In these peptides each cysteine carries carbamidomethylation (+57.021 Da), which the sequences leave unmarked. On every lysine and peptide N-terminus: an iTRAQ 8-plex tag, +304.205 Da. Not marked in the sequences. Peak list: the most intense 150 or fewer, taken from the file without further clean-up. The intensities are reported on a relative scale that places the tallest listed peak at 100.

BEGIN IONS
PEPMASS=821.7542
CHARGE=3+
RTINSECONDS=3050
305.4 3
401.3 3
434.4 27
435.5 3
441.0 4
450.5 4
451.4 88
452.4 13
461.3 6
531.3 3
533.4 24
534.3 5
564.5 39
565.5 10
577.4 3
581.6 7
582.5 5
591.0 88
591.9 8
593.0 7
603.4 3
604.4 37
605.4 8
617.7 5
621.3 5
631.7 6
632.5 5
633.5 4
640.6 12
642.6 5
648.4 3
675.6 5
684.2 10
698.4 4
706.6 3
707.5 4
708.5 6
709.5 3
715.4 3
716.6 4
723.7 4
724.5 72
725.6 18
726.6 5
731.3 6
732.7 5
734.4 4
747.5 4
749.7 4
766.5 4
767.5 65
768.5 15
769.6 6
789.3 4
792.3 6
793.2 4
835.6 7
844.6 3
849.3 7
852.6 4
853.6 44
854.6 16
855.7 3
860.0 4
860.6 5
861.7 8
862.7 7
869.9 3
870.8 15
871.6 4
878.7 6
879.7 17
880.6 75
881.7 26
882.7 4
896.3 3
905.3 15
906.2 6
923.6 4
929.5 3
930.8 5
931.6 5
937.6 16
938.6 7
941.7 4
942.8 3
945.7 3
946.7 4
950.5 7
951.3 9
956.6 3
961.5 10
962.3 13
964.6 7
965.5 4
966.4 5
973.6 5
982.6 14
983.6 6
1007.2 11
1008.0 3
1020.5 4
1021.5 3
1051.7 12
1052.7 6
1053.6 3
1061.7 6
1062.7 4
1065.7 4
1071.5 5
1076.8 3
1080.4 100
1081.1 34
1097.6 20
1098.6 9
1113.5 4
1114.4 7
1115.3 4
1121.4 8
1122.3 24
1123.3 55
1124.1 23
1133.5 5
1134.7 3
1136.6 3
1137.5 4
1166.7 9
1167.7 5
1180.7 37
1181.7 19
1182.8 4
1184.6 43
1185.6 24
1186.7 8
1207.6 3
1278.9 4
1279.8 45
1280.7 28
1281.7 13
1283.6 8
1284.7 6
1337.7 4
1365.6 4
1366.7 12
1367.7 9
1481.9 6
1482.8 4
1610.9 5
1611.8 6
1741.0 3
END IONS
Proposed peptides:
1) EVAYLGNEVSDEECLK 99%
Chemical formula: C92[13C]14H171N25[15N]2O37S
Calculated monoisotopic mass: 2462.2460 Da
Error: -2.1 ppm
Bond coverage: 14 of 15
Order taken from the database: E1-V2
Assignments: y1 at 451.4; b8(2+) at 591.0; b5 at 880.6; y3 at 724.5; b4 at 767.5; b9 at 1279.8; y4 at 853.6; y7 at 1184.6; y2 at 564.5; b3 at 604.4; b8 at 1180.7; b9 isotope at 1280.7; b1 or y1-NH3 at 434.4; b5 isotope at 881.7; y7 isotope at 1185.6; b2 at 533.4; y6 at 1097.6; b8 isotope at 1181.7; y3 isotope at 725.6; y4 isotope at 854.6; b6 at 937.6; b4 isotope at 768.5; b13(2+) at 870.8; y5 at 982.6; y1 isotope at 452.4; b9(2+) at 640.6; b7 at 1051.7; b10 at 1366.7; b15(2+) at 1007.2; b10(2+) at 684.2; y2 isotope at 565.5; y6 isotope at 1098.6; b10 isotope at 1367.7; y7-H2O at 1166.7; y8 at 1283.6; b3 isotope at 605.4; y5-H2O at 964.6; b6 isotope at 938.6; b14(2+) at 950.5; y5 isotope at 983.6; b11 at 1481.9; b7 isotope at 1052.7; y8 isotope at 1284.7; b12 isotope at 1611.8; b12 at 1610.9; b2 isotope at 534.3; b11 isotope at 1482.8

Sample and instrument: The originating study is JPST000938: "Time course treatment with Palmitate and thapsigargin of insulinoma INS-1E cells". The sample was taken from Rattus rattus. Sample conditions: material: INS-1E insulinoma cells; strain: INS-1E. Proteolytic enzyme: trypsin. MS instrument: LTQ Orbitrap Velos | fragmentation: CID. MS2 resolution: low (0.5 m/z tolerance).